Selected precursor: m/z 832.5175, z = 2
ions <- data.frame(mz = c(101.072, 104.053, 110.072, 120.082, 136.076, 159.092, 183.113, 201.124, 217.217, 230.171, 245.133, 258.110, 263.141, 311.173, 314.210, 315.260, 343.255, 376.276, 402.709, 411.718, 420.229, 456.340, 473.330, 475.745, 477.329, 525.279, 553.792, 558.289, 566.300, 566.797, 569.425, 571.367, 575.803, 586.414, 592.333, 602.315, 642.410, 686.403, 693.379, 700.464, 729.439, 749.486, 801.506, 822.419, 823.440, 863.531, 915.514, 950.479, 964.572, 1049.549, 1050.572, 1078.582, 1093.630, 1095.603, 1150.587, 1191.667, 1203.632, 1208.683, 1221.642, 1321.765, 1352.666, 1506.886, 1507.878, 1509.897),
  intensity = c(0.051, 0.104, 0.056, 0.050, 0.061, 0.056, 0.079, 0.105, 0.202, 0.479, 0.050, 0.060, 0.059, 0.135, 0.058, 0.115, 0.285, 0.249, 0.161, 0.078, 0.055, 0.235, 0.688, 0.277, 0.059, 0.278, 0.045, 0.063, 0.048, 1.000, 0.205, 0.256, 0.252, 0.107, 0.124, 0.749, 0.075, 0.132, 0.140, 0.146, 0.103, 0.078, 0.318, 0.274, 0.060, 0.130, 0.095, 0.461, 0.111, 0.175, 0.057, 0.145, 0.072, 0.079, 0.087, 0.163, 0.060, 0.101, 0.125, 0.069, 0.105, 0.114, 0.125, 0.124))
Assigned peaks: 104.053 -> immonium M, 136.076 -> immonium Y, 230.171 -> cleaved tag, 315.260 -> a1, 343.255 -> b1, 376.276 -> y1, 456.340 -> b2, 477.329 -> y2, 569.425 -> b3, 700.464 -> b4, 801.506 -> y5, 863.531 -> b5, 964.572 -> y6, 1078.582 -> y7-NH3, 1095.603 -> y7, 1191.667 -> y8-NH3, 1208.683 -> y8, 1321.765 -> y9
Call: (+229.16)-LLLMYPNLTK(+229.16) (confident, 99%)
Modifications: a TMT 6/10/11-plex tag on the N-terminus and a TMT 6/10/11-plex tag on K10
Elemental formula: C73[13C]8H136N14[15N]2O18S
Calculated mass: 1663.0148 Da
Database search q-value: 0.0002
From protein: Transmembrane protein 214 (Tmem214, A1L1L2)
Order not shown by the fragments: P6-L8
Probable co-eluting peptide: (+229.16)-LLDASWYLPK(+229.16) (2+), giving 473.330 -> y2, 571.367 -> b3, 586.414 -> y3, 729.439 -> b5, 915.514 -> b6, 1093.630 -> y7

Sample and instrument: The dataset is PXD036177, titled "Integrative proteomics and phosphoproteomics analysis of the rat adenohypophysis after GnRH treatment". Species sampled: Rattus norvegicus. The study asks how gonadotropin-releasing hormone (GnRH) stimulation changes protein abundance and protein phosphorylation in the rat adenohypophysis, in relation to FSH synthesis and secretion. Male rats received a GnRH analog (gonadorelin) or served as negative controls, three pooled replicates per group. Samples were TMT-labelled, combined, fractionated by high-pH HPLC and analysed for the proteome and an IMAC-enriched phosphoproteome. Conditions of this sample: material: adenohypophysis; multiplexed conditions: negative control and GnRH (gonadorelin) treated. Protein digestion was performed with trypsin. Fragmentation was carried out by HCD, with Q Exactive HF as the instrument.